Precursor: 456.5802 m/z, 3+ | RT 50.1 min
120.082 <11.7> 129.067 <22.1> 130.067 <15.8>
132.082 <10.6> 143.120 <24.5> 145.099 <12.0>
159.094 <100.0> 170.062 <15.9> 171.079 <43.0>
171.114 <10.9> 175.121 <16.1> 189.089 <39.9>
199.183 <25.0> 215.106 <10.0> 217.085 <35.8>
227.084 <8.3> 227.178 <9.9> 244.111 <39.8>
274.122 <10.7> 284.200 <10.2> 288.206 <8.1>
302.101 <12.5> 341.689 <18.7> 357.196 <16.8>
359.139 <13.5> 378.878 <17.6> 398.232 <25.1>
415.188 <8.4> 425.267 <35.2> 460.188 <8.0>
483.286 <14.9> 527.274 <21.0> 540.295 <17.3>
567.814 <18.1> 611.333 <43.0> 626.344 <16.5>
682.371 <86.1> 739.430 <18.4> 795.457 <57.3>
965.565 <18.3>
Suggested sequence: TDWGIIAADHLR, probability 0.99
Theoretical neutral mass: 1366.6993 Da
Explained intensity: 73%
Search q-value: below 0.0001
Species: Leuconostoc gelidum
Measured neutral mass: 1366.719 Da
Stretches of unproven order: T1-D2
Explained peaks:
120.082 <11.7> [?] 129.067 <22.1> [?] 130.067 <15.8> [?]
132.082 <10.6> [?] 143.120 <24.5> [int(GI-CO)] 145.099 <12.0> [?]
159.094 <100.0> [Imm-W] 170.062 <15.9> [?] 171.079 <43.0> [?]
171.114 <10.9> [int(GI)] 175.121 <16.1> [y1] 189.089 <39.9> [a2]
199.183 <25.0> [int(II-CO)] 215.106 <10.0> [?] 217.085 <35.8> [b2]
227.084 <8.3> [?] 227.178 <9.9> [int(II)] 244.111 <39.8> [int(WG)]
274.122 <10.7> [?] 284.200 <10.2> [int(GII)] 288.206 <8.1> [y2]
302.101 <12.5> [?] 341.689 <18.7> [y6 2+] 357.196 <16.8> [int(WGI)]
359.139 <13.5> [int(DWG)] 378.878 <17.6> [?] 398.232 <25.1> [y7 2+]
415.188 <8.4> [?] 425.267 <35.2> [y3] 460.188 <8.0> [b4]
483.286 <14.9> [y9 2+] 527.274 <21.0> [?] 540.295 <17.3> [y4]
567.814 <18.1> [y10-NH3 2+] 611.333 <43.0> [y5] 626.344 <16.5> [?]
682.371 <86.1> [y6] 739.430 <18.4> [?] 795.457 <57.3> [y7]
965.565 <18.3> [y9]

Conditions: Experimental condition: material: bacterial cells; medium: meat simulation medium; time: exponential growth phase. The protease used was trypsin. Instrument used: Q Exactive HF-X. Fragmentation used: HCD.